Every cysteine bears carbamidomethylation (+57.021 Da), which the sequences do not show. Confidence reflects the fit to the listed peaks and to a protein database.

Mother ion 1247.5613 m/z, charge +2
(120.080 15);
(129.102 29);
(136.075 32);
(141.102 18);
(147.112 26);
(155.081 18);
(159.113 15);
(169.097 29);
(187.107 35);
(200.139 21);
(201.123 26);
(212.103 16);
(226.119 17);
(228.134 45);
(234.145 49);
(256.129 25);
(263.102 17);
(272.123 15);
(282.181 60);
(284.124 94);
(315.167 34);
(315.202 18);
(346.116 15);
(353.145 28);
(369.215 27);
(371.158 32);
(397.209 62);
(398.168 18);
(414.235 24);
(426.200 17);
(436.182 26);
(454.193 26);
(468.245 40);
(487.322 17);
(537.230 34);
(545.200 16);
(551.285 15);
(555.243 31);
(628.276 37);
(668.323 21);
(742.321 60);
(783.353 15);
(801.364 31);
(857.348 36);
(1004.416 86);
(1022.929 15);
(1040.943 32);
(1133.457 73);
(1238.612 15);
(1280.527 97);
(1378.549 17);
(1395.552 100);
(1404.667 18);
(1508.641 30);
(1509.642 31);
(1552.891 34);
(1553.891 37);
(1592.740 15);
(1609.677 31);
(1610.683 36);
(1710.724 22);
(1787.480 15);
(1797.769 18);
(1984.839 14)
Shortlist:
1) VSLNPGESTTIDFEFDNCAYSK, 99%
Formula: C108H160N26O40S
Calculated monoisotopic mass: 2493.1006 Da
Error: +3.0 ppm
Share of listed intensity explained: 72%
Cleavages seen: 17 of 21
Measured neutral mass: 2493.108 Da
Termini: one end was not made by the enzyme
Order not shown by the fragments: V1-S2, L3-N4, P5-E7
Marked peaks: y1 147.11, y2 234.15, y3 397.21, y4 468.25, y5 628.28, y6 742.32, y7 857.35, y8 1004.42, y9 1133.46, y10 1280.53, y11 1395.55, y12 1508.64, y13 1609.68, y14 1710.72, y15 1797.77, y18++ 1040.94, b2 187.11, b4 414.24, y1-H2O 129.10, b2-H2O 169.10, b3-H2O 282.18, b6-NH3 551.29, a2 159.11, internal-PG 155.08, internal-LN-CO 200.14, internal-SL 201.12, internal-NP 212.10, internal-LN 228.13, internal-DF 263.10, internal-PGE 284.12, internal-SLN 315.17, internal-NCA 346.12, internal-PGES 371.16, internal-NPGE 398.17, Imm-F 120.08, Imm-Y 136.08, y12 13C 1509.64, y13 13C 1610.68

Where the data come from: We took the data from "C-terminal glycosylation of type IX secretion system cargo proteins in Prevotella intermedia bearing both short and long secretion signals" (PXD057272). The origin of the sample is Prevotella intermedia ATCC 25611 = DSM 20706. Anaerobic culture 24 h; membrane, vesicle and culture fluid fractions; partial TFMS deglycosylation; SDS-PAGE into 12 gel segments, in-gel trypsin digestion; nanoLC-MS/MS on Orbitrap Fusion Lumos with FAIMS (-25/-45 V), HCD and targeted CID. Sample details: strain: ATCC 25611; medium: brain-heart infusion and tryptic soy broth with hemin, vitamin K and cysteine; time: 24 h growth. Proteolytic enzyme: trypsin. Data acquired on Orbitrap Fusion Lumos.